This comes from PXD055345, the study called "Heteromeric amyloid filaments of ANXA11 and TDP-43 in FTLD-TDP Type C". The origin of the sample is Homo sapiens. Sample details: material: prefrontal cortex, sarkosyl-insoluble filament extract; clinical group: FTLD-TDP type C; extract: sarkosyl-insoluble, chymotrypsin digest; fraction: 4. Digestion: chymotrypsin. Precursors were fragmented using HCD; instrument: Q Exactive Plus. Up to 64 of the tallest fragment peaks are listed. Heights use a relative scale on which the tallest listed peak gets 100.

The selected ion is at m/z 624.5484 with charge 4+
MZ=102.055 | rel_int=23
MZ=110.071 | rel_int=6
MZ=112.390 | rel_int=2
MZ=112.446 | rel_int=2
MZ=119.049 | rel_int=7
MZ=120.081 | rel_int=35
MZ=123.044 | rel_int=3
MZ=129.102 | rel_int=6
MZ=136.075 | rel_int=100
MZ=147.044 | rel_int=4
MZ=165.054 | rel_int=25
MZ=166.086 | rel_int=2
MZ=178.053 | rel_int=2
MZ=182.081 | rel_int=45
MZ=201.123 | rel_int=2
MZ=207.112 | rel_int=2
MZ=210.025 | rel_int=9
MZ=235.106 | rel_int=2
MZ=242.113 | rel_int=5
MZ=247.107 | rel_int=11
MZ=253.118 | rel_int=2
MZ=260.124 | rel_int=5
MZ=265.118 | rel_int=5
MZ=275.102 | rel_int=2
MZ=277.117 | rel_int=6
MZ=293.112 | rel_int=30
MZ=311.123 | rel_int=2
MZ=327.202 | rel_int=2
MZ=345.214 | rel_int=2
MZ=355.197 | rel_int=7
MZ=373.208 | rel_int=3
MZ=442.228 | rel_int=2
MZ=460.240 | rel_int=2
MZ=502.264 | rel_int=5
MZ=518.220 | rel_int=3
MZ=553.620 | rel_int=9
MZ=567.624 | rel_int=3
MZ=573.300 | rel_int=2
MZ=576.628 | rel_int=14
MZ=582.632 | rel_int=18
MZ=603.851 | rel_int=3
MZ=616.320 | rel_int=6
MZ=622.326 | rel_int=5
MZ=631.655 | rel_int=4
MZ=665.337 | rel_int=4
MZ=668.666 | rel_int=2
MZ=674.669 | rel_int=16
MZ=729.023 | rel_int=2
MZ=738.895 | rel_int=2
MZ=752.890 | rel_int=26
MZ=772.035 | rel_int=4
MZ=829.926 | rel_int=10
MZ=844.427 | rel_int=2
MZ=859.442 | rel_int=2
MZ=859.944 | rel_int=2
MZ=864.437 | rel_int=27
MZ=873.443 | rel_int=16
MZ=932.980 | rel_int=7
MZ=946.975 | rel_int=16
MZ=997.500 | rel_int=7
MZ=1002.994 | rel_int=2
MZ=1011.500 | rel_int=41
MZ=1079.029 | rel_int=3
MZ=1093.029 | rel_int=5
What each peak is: y1 (182.08) | y2 (311.12) | b12++ (752.89) | b12+++ (502.26) | b14++ (829.93) | b14+++ (553.62) | b15++ (873.44) | b15+++ (582.63) | b16++ (946.98) | b16+++ (631.66) | b17++ (1011.50) | b17+++ (674.67) | b18++ (1093.03) | b18+++ (729.02) | b19+++ (772.04) | y2-H2O (293.11) | b15-H2O++ (864.44) | b17-NH3++ (1002.99) | int. SF-CO (207.11) | int. SF (235.11) | int. PGS (242.11) | int. FE (277.12) | int. PGSFE (518.22) | imm. E (102.06) | imm. H (110.07) | imm. F (120.08) | imm. Y (136.08)
Likeliest peptide: HKEREQPPRFAQPGSFEYEY
ID confidence: 0.90
Could also be: none close
Modified residues: none
Formula: C113H159N31O34
Protein match: Non-POU domain-containing octamer-binding protein (NONO, Q15233)
Residues: 248-267
Organism: Homo sapiens
Observed mass: 2494.164 Da